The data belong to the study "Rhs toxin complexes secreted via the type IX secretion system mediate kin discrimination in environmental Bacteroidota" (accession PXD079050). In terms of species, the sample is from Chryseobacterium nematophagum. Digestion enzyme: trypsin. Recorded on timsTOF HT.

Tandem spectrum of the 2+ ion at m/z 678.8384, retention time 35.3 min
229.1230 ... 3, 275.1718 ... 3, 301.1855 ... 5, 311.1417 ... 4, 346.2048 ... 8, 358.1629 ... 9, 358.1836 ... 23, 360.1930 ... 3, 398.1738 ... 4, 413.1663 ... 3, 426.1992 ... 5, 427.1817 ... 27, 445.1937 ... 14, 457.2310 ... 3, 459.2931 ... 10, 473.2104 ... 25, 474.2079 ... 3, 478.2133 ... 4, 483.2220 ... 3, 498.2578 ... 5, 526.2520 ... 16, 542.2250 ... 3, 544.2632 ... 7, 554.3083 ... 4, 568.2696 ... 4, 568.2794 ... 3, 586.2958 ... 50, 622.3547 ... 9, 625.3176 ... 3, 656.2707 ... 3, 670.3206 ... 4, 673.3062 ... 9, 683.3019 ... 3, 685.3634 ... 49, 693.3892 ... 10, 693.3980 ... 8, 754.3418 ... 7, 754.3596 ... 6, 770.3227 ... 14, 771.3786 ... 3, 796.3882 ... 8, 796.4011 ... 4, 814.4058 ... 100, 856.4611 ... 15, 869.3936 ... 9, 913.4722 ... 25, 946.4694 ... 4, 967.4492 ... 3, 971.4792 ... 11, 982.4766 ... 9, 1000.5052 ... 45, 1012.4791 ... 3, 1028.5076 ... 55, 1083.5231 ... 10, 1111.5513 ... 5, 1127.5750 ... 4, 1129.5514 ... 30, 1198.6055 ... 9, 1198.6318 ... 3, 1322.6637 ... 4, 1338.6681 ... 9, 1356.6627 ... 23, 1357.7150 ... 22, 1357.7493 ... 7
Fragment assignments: 275.17 -> y2, 346.20 -> y3, 459.29 -> y4, 622.35 -> y5, 693.39 -> y6, 856.46 -> y7, 971.48 -> y8, 1028.51 -> y9, 1198.61 -> y11, 483.22 -> b6-H2O, 670.32 -> precursor-NH3^2
Sequence: GTGIGDYAYLAQK
Certainty: very strong
Formula: C61H93N15O20
Calculated monoisotopic mass: 1355.6721 Da
Precursor mass error: -7.3 ppm
Backbone bonds with an ion: 9 of 12
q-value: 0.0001
Species: Chryseobacterium nematophagum
Precursor neutral mass: 1355.662 Da
Residues the ladder does not order: G1-T2, G3-I4, Q12-K13